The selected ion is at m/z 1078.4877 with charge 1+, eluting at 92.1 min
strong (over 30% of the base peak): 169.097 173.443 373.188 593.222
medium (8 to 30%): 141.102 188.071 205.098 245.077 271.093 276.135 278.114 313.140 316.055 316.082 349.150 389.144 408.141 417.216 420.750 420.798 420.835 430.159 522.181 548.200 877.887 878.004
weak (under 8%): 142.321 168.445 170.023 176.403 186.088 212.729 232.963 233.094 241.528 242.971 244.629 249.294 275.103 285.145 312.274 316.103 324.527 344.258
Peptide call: DEYNALPAW [secure, 99%]
Modified residues: none | Formula: C50H67N11O16 | Calculated mass: 1077.4767 Da | Mass error: +3.4 ppm | Bonds covered: 7 of 8 | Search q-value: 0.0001 | Source protein: Supervillin (SVIL, O95425) | Organism: Homo sapiens | Residues whose order the peaks leave open: D1-E2
Peak labels:
593.22: b5
373.19: y3
245.08: b2
349.15: int. YNA
276.14: y2
408.14: b3
522.18: b4
205.10: y1

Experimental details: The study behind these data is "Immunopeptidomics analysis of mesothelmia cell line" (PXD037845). This sample is of Homo sapiens origin. Proteolytic digestion was not part of the sample preparation. MS used: Orbitrap Fusion.